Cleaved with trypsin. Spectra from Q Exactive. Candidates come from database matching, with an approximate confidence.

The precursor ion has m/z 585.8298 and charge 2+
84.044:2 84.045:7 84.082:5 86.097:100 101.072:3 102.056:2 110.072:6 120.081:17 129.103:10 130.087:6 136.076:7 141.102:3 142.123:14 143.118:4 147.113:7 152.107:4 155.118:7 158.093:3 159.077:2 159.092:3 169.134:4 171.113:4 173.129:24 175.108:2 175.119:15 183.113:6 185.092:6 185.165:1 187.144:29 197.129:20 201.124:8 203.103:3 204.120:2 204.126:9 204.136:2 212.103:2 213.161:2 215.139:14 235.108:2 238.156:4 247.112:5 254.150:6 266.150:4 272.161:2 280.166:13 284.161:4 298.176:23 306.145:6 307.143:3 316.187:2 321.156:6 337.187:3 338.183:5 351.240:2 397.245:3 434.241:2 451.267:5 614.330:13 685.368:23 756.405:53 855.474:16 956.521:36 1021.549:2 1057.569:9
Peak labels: 175.119 -> y1 +R; 338.183 -> y2 +Y; 451.267 -> y3 +I; 614.330 -> y4 +Y; 685.368 -> y5 +A; 756.405 -> y6 +A; 855.474 -> y7 +V; 956.521 -> y8 +T; 1057.569 -> y9 +T; 215.139 -> b2 +IT; 316.187 -> b3 +T; 158.093 -> y1-NH3; 321.156 -> y2-NH3; 434.241 -> y3-NH3; 197.129 -> b2-H2O; 298.176 -> b3-H2O; 397.245 -> b4-H2O; 187.144 -> a2; 143.118 -> internal VA-CO; 171.113 -> internal VA; 173.129 -> internal TV-CO; 175.108 -> internal TT-CO; 183.113 -> internal TV-H2O; 185.092 -> internal TT-H2O; 201.124 -> internal TV; 203.103 -> internal TT; 235.108 -> internal AY; 254.150 -> internal TVA-H2O; 272.161 -> internal TVA; 306.145 -> internal AAY; 86.097 -> immonium L/I; 136.076 -> immonium Y
Leading candidate: ITTVAAYIYR (confidence 99%)
Precursor error: +0.5 ppm
Matched intensity: 74%
Backbone bonds with an ion: 9 of 9